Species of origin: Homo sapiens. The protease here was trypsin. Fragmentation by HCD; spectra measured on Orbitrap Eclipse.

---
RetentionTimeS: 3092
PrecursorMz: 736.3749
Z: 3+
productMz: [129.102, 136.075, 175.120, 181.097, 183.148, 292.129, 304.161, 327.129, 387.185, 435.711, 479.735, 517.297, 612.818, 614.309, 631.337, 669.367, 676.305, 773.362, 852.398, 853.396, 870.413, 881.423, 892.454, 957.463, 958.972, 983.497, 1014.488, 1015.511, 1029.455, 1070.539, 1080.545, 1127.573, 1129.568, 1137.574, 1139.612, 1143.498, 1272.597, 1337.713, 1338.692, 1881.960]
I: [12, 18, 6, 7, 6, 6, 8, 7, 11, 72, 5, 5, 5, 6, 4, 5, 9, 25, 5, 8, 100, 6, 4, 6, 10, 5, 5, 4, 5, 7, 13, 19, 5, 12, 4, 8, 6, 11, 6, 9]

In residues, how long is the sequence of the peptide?
Number of residues: 20.

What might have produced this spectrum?
1) SKTSLNPNDLGPLPPGWEER: 0.99

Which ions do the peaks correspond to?
y7: 870.413
y7²⁺: 435.711
y6: 773.362
b11: 1127.573
y9: 1080.545
y10: 1137.574
b13: 1337.713
y6²⁺: 387.185
y5: 676.305
y7-NH3: 853.396
y2: 304.161
internal PND: 327.129
b10: 1070.539
b9: 957.463
y1: 175.120
b6-NH3: 614.309
b12²⁺: 612.818
b5: 517.297
y8: 983.497
y7-H2O: 852.398
b13²⁺: 669.367
b6: 631.337